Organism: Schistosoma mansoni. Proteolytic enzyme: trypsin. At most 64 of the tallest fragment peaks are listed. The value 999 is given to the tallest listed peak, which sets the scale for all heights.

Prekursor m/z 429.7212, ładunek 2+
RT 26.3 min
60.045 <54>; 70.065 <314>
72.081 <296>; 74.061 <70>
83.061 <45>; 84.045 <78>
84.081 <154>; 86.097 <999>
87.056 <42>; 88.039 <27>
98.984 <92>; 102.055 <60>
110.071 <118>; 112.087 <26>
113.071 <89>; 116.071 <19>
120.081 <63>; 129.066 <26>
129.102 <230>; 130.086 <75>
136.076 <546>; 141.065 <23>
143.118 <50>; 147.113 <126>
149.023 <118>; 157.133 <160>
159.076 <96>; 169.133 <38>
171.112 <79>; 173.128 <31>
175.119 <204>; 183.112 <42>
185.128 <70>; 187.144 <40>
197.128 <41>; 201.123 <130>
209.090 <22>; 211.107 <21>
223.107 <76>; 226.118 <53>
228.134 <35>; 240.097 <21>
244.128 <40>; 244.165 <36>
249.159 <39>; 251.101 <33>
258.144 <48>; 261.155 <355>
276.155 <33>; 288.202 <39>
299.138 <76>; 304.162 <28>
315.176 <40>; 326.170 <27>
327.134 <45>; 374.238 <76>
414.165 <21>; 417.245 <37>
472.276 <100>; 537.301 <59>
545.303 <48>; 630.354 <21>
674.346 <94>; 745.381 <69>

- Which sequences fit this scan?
  1. ASYYLNK, very strong

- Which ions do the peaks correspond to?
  [(60.045, "imm. S"), (84.081, "imm. K-NH3"), (86.097, "imm. L/I"), (87.056, "imm. N"), (129.102, "y1-H2O"), (130.086, "y1-NH3"), (136.076, "imm. Y"), (141.065, "b2-H2O"), (147.113, "y1"), (159.076, "b2"), (244.128, "y2-NH3"), (261.155, "y2"), (374.238, "y3"), (414.165, "int SYY"), (537.301, "y4")]
Probable second peptide in the scan: LAEQLER (2+, m/z 429.74): y1 175.119, b2 185.128, y2 304.162, y3 417.245, y4 545.303, y5 674.346, y6 745.381